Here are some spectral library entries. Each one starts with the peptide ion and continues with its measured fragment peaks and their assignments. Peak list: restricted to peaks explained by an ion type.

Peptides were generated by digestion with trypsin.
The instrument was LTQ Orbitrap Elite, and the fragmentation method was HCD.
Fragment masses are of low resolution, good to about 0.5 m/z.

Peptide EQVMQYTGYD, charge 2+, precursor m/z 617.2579
134.02 9 y1
136.07 100 immonium Y
240.09 10 b2-18
258.12 11 b2
297.11 17 y2
339.19 19 b3-18
354.04 4 y3
357.24 13 b3
358.27 4 b3 isotope
455.13 7 y4
470.27 11 b4-18
599.16 9 b5-17
608.12 11 p-18(2+)
728.26 5 y6-18
779.27 9 b6
780.29 4 b6 isotope
919.39 8 b8-18
937.44 9 b8
P(correct): 99%